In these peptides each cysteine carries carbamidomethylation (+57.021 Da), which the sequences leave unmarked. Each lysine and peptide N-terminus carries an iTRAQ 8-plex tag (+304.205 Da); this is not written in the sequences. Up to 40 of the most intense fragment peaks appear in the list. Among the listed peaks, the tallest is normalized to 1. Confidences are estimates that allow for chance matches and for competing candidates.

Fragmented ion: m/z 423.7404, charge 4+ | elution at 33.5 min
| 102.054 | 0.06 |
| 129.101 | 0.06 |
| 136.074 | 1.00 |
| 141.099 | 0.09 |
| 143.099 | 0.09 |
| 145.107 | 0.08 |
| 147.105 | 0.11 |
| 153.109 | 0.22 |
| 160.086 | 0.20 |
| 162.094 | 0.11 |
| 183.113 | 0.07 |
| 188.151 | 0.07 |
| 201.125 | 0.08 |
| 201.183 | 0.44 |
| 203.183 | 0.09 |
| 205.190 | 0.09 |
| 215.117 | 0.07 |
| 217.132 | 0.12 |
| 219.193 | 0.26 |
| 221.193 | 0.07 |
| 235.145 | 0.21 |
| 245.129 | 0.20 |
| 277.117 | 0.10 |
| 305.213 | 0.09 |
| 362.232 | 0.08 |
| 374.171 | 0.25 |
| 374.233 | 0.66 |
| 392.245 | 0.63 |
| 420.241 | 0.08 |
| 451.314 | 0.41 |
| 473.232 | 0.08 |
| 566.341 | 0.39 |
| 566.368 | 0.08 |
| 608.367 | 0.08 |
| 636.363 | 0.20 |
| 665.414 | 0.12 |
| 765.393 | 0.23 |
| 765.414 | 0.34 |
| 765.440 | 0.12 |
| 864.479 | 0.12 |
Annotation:
m/z 451.314: y1
m/z 566.341: y2
m/z 665.414: y3
m/z 392.245: b1
m/z 636.363: b3
m/z 765.414: b4
m/z 864.479: b5
m/z 608.367: a3
m/z 217.132: int(PF-CO)
m/z 245.129: int(PF)
m/z 277.117: int(FE)
m/z 374.171: int(PFE)
m/z 102.054: Imm-E
m/z 136.074: Imm-Y
m/z 305.213: cleaved tag
Candidate peptides:
1. SPFEVYVDK [99%]
Mods: only the fixed ones
Theoretical neutral mass: 1690.9391 Da
Mass error: -3.9 ppm
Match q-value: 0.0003
Stretches of unproven order: P2-F3

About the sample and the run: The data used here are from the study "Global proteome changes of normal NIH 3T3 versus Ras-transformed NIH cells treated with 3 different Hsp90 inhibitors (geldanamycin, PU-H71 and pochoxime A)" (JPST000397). The sample was prepared from Mus musculus. Sample conditions: material: cultured fibroblast cells; time: 24 h treatment; medium: DMEM with 10% fetal bovine serum; mixed in run: normal NIH-3T3 and Ras-transformed NIH-3T3 cells treated with vehicle (DMSO), geldanamycin, PU-H71 or pochoxime A. Cleavage enzyme: trypsin. Acquisition was done on TripleTOF 5600.